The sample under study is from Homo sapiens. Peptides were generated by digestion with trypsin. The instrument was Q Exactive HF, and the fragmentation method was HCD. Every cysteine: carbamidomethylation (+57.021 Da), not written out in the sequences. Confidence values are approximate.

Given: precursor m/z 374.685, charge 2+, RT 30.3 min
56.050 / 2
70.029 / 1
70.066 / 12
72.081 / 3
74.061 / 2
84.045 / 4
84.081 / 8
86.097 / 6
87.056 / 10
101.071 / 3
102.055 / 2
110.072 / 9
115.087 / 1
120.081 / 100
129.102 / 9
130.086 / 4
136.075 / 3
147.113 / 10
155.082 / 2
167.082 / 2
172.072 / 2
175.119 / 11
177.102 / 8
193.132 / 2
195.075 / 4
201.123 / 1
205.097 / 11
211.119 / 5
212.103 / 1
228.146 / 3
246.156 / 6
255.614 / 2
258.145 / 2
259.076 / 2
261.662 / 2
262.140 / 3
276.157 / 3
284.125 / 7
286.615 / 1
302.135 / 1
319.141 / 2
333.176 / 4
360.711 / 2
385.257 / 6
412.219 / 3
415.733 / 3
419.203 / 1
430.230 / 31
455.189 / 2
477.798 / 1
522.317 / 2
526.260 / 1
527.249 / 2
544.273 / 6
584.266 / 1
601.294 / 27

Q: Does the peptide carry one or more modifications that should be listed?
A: Negative.

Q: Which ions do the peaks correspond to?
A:
ion	m/z
imm P	70.07
imm E-H2O	84.05
imm K-NH3	84.08
imm N	87.06
imm E	102.06
imm F	120.08
y1-H2O	129.10
y1-NH3	130.09
y1	147.11
int. PG	155.08
int. GN	172.07
a2	177.10
b2	205.10
int. NP	212.10
y2-H2O	258.15
y2	276.16
int. PGE	284.13
b3	319.14
y3	333.18
y4-H2O	412.22
y4	430.23
y5-H2O	526.26
y5-NH3	527.25
y5	544.27
y6-NH3	584.27
y6	601.29

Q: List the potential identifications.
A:
1. FGNPGEK, probability 0.99

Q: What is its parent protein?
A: Probable ATP-dependent RNA helicase DDX5 (DDX5, P17844), residues 34 to 40.

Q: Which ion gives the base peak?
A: The peak at m/z 120.081 is assigned to imm F, which represents the immonium ion of phenylalanine.

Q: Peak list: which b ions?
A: b2 and b3.

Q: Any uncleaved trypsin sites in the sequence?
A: Count: 0.